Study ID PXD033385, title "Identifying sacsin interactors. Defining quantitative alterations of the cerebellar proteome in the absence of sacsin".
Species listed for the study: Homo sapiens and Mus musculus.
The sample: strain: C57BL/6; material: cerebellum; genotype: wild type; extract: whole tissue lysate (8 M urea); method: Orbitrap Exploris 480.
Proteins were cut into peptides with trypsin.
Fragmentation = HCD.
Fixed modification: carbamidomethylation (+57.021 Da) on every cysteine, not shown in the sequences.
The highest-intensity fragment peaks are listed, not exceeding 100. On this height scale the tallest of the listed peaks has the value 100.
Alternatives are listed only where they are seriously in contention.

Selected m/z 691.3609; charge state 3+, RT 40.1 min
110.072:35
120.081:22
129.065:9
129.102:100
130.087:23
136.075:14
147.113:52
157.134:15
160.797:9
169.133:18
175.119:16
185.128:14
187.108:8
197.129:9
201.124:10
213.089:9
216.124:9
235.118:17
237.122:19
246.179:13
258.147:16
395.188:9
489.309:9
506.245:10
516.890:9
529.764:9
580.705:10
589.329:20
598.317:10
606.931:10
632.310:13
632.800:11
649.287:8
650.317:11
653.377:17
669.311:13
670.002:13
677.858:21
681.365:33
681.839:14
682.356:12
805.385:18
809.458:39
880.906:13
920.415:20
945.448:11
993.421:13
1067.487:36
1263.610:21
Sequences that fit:
#1 QRPEGIKPVFDLGETEEK	0.90
Modified residues: none; Precursor mass error: +1.1 ppm; Bonds covered: 7 of 17; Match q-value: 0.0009; Protein match: MAP kinase-activating death domain protein (Madd, Q80U28); Location: 1137-1154
Peak labels:
- 129.102: y1-18
- 147.113: y1
- 809.458: b7
- 1067.487: y9
- 681.365: b6
- 130.087: y1-17
- 120.081: Imm-F
- 1263.610: y11
- 920.415: y8
- 805.385: y7
- 258.147: y2-18
- 632.310: y11^2
- 506.245: y4